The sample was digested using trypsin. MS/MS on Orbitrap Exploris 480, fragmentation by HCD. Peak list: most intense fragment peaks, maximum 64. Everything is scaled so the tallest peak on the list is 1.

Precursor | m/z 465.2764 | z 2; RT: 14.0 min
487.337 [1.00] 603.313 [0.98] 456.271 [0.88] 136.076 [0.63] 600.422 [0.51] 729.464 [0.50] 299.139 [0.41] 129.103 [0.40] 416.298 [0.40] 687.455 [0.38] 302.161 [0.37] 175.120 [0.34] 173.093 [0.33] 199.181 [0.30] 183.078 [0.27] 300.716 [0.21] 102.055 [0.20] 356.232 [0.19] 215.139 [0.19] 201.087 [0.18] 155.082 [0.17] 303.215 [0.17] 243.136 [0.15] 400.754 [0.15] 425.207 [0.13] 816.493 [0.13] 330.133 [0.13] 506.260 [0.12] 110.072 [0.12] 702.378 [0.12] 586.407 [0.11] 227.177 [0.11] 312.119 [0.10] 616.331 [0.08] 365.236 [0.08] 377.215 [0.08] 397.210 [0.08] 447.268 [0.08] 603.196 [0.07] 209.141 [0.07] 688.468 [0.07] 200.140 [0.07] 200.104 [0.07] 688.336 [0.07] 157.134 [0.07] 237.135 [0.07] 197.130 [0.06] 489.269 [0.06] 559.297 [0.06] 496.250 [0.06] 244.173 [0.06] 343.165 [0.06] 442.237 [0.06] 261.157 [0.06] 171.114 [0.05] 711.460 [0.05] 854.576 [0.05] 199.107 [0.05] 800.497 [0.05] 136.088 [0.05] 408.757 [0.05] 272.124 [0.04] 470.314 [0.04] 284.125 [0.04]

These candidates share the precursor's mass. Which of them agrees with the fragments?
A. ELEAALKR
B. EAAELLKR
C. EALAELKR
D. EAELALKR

The answer is D. A count of matched b and y ions gives 8 for A, 9 for B, 8 for C and 13 for D.

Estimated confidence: 99%
Annotated peaks: y1 175.12; y2 303.22; y3 416.30; y4 487.34; y4++ 244.17; y5 600.42; y5++ 300.72; y6 729.46; y6++ 365.24; y7 800.50; y7++ 400.75; b2 201.09; b3 330.13; y4-NH3 470.31; y6-H2O 711.46; y6-H2O++ 356.23; b2-H2O 183.08; b3-H2O 312.12; b4-H2O 425.21; a1 102.06; a2 173.09; prec-H2O++ 456.27; internal-EL-CO 215.14; internal-EL 243.14